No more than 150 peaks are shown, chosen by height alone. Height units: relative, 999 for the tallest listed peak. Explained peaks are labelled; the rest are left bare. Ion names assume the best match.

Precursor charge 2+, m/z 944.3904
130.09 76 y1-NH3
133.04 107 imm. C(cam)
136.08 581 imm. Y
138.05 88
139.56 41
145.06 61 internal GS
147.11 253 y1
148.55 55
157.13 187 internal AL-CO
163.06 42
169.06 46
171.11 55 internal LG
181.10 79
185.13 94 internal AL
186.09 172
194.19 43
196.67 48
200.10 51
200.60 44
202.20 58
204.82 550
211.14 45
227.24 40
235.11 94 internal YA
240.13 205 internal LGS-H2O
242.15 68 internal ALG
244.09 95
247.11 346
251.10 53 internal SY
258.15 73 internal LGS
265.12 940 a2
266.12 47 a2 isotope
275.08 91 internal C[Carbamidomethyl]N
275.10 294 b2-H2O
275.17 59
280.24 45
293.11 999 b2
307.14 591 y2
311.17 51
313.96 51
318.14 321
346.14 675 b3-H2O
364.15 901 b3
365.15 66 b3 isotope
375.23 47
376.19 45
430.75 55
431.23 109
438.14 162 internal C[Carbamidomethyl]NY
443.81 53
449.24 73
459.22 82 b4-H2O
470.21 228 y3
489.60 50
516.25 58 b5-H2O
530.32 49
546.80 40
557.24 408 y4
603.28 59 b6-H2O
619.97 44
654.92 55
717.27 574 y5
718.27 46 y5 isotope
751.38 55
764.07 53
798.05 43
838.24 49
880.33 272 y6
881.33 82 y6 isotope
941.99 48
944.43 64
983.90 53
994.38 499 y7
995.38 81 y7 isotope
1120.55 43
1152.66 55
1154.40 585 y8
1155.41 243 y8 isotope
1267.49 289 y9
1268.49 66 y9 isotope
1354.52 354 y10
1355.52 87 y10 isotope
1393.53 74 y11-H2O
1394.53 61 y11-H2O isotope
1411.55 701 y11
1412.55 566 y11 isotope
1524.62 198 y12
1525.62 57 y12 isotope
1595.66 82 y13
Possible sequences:
  EYALGSLC[Carbamidomethyl]NYC[Carbamidomethyl]SYC[Carbamidomethyl]K (prob. 0.99)
Theoretical neutral mass: 1886.7637 Da
Error: +1.3 ppm
Neutral mass: 1886.766 Da

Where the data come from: Digestion protease: trypsin. Instrument used: Q Exactive.